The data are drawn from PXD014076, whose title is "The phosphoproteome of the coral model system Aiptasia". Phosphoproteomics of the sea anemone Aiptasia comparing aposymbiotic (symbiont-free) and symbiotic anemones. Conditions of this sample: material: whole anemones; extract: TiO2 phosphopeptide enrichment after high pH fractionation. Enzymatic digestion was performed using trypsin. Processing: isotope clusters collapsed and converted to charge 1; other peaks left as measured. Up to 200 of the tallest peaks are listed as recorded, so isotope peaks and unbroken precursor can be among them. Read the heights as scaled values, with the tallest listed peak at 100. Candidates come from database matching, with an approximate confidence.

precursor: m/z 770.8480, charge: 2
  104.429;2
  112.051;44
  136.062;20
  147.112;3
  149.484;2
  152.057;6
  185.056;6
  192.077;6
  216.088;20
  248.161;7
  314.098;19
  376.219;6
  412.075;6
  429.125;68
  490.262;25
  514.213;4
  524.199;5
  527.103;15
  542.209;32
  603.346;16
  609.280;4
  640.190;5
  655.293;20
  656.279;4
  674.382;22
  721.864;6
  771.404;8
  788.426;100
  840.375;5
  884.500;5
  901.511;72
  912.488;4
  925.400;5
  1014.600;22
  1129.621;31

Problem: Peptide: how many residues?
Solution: Peptide length = 13 residues.

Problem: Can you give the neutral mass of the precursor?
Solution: The expression (m/z − 1.00728) × 2 evaluates to 1539.681 Da.

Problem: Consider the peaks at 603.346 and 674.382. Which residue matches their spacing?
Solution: The gap comes to 71.036. The residue that fits is alanine (A), residue mass 71.037.

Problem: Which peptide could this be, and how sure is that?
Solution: S[+79.9663]DEDLINAINQTK
How sure: 99%

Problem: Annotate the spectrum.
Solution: 147.11: y1 +K, 248.16: y2 +T, 376.22: y3 +Q, 490.26: y4 +N, 603.35: y5 +I, 674.38: y6 +A, 788.43: y7 +N, 901.51: y8 +I, 1014.60: y9 +L, 1129.62: y10 +D, 412.08: b3 +S[+79.9663]DE, 527.10: b4 +D, 640.19: b5 +L, 185.06: b2-H3PO4, 314.10: b3-H3PO4, 429.13: b4-H3PO4, 542.21: b5-H3PO4, 655.29: b6-H3PO4, 840.38: b8-H3PO4, 721.86: parent-H3PO4++